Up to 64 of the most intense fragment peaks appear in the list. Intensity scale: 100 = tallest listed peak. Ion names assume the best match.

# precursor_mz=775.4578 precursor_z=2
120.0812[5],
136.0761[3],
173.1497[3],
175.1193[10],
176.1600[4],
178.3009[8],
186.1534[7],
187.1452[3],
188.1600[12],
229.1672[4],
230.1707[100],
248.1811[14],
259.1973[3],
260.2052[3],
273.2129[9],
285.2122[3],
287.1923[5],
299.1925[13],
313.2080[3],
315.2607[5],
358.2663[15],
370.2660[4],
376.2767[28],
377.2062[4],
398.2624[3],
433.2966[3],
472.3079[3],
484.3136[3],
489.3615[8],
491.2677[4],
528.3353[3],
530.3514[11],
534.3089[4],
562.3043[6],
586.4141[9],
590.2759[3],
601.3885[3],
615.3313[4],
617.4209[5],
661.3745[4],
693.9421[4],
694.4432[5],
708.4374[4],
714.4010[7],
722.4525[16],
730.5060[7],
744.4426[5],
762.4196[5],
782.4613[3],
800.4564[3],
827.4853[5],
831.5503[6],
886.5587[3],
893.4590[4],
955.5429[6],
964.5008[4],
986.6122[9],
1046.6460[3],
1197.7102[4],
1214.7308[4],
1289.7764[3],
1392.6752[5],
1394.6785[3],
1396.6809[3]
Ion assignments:
y1: 376.2767
y2: 489.3615
y3: 586.4141
b3: 491.2677
b4: 562.3043
b5: 661.3745
b6: 762.4196
b7: 893.4590
b8: 964.5008
y1-H2O: 358.2663
a4: 534.3089
whole tag: 230.1707
Possible peptides:
  [+229.1629]-SSSAVTMAPIK[+229.1629], confident, 99%
PTMs: a TMT 6/10/11-plex tag on the N-terminus and a TMT 6/10/11-plex tag on K11 | Molecular formula: C62[13C]8H122N14[15N]2O20S | Theoretical neutral mass: 1548.8951 Da | Precursor mass error: +3.8 ppm | Intensity explained: 41% | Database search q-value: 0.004 | Organism: Mus musculus | Specificity: one end was not made by the enzyme | Order not fixed by the main ion series: S1-S3

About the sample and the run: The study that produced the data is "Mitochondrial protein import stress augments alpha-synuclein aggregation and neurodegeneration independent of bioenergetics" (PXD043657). The sample analysed here came from Mus musculus. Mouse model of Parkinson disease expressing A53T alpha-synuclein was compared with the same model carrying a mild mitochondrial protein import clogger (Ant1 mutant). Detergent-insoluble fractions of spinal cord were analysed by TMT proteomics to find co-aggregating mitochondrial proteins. Digestion protease: trypsin. Acquisition instrument: Orbitrap Fusion Lumos.